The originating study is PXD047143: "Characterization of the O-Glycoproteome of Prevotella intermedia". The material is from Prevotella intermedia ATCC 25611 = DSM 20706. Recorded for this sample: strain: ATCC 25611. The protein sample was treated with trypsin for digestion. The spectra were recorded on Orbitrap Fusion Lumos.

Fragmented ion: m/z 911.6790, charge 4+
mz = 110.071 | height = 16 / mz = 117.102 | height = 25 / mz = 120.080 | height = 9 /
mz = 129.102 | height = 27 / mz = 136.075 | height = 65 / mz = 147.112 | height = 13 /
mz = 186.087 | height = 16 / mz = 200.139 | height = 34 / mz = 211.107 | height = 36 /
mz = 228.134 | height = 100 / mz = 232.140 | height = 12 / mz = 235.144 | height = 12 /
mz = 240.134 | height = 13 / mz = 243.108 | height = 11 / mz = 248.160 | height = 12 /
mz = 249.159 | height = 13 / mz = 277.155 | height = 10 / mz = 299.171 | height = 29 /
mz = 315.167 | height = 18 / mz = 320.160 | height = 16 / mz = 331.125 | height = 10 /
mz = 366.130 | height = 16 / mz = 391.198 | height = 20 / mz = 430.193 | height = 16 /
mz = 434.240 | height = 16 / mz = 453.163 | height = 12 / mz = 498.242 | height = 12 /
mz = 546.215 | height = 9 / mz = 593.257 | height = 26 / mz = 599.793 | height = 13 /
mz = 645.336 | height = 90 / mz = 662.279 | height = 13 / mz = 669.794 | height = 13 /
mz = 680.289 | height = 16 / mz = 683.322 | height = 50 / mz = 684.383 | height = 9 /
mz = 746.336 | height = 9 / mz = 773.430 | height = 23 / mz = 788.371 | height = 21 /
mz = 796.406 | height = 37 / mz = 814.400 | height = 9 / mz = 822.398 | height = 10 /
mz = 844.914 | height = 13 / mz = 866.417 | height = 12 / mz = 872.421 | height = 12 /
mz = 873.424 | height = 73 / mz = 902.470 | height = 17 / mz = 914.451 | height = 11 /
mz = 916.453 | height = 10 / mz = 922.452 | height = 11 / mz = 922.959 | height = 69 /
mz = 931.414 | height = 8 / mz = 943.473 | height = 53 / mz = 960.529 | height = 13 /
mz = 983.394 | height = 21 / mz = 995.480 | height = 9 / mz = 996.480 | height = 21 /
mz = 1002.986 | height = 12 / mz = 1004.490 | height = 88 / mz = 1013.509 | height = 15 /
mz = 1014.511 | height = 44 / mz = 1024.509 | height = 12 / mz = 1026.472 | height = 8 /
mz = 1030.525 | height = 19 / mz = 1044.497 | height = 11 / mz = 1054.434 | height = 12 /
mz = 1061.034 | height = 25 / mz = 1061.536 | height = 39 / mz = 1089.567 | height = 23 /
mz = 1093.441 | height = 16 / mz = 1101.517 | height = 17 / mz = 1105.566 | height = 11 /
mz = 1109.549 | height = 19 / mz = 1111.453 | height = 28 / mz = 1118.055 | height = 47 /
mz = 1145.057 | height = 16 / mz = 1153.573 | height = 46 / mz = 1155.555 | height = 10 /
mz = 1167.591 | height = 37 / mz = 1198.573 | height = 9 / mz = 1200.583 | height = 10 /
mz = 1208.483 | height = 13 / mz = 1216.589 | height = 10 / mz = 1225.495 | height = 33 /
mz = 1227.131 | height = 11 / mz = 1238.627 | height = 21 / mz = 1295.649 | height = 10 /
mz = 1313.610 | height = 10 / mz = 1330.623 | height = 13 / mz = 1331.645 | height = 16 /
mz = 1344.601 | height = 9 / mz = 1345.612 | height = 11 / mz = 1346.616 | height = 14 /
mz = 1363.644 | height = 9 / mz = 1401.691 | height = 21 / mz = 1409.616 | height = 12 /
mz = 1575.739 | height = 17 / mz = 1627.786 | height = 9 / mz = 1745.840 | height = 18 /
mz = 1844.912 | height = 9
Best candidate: IQSDYSSTDAGNLANLYVGLC[Carbamidomethyl]YAHQEKPNWTK [fairly confident, 90%]
Modified residues: carbamidomethylation on C21; Molecular formula: C160H239N43O53S; Theoretical neutral mass: 3642.7049 Da; Matched intensity: 19%; Bond coverage: 11 of 31; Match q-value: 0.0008; Residues whose order the peaks leave open: I1-V18, G19-C21, P28-N29
Fragment matches: 110.07 [imm H] | 129.10 [y1-H2O] | 136.08 [imm Y] | 147.11 [y1] | 248.16 [y2] | 434.24 [y3] | 645.34 [y5] | 773.43 [y6] | 866.42 [y14(2+)] | 902.47 [y7] | 1013.51 [y8-NH3] | 1030.53 [y8] | 1167.59 [y9] | 1238.63 [y10] | 1401.69 [y11]